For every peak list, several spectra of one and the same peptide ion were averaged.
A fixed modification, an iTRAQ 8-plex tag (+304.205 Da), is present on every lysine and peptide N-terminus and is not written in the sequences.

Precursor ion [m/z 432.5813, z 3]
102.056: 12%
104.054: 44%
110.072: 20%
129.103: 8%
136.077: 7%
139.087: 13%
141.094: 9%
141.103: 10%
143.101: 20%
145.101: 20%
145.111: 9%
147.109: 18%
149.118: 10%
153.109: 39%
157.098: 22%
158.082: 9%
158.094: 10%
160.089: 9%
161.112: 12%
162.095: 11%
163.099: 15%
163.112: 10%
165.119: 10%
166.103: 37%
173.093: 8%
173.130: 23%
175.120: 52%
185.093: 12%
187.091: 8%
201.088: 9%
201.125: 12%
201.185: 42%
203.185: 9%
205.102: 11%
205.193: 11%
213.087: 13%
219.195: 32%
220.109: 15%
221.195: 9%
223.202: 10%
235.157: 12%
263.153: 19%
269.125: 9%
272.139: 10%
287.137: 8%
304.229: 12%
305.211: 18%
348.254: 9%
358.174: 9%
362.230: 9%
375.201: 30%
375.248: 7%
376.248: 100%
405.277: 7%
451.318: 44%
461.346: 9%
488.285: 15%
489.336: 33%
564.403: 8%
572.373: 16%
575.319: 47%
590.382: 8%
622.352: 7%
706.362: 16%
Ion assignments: 175.120 [y1 +R], 375.201 [y3 +AE], 488.285 [y4 +L], 575.319 [y5 +S], 706.362 [y6 +M], 376.248 [b1 +A], 489.336 [b2 +L], 590.382 [b3 +T], 158.094 [y1-NH3], 287.137 [y2-NH3], 358.174 [y3-NH3], 572.373 [b3-H2O], 348.254 [a1], 461.346 [a2], 102.056 [imm E], 104.054 [imm M], 305.211 [tag ion]
First choice: ALTMSLAER
ID confidence: high, 99%
Other possibilities: none
Chemical formula: C48[13C]7H98N15[15N]O17S; Intensity explained: 39%; Cleavages seen: 7 of 8; Protein: Trehalose-6-phosphate synthase (otsA, P31677); Organism: Escherichia coli

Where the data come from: The specimen is from Escherichia coli. Ion dissociation was performed by HCD.